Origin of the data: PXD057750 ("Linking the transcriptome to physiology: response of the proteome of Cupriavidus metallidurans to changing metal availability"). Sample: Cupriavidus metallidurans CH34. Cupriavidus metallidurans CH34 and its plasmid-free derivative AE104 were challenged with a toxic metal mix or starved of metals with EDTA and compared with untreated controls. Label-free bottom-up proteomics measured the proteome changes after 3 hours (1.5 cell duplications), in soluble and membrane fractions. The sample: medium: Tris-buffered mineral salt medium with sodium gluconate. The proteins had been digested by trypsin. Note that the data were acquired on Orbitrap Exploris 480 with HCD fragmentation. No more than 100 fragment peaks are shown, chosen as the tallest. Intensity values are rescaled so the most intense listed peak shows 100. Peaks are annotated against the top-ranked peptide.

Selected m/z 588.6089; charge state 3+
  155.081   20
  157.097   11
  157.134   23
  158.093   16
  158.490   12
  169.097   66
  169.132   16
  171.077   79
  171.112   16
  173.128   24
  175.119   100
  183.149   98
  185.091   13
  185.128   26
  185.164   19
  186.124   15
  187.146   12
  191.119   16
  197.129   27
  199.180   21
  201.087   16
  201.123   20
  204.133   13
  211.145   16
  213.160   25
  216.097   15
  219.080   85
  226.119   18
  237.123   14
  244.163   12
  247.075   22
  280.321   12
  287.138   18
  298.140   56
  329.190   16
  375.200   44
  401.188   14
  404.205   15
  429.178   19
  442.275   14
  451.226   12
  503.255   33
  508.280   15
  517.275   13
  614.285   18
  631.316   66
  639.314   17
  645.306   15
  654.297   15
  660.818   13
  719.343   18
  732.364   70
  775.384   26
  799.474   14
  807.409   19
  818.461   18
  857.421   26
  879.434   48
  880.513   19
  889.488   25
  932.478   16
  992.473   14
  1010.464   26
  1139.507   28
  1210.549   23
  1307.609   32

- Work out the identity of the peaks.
  158.093 = y1-NH3, 175.119 = y1, 219.080 = a2, 247.075 = b2, 287.138 = y2-NH3, 298.140 = internal-PAE, 375.200 = y3, 429.178 = internal-PAEM, 503.255 = y4, 508.280 = internal-PIPAE, 614.285 = y5-NH3, 631.316 = y5, 639.314 = internal-PIPAEM, 645.306 = y11-H2O(2+), 654.297 = y11(2+), 732.364 = y6, 879.434 = y7, 992.473 = y8-H2O, 1010.464 = y8, 1139.507 = y9, 1210.549 = y10, 1307.609 = y11

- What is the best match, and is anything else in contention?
  1. DMPIPAEMFTQQAER (99%)

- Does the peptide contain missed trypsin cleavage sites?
  It has none.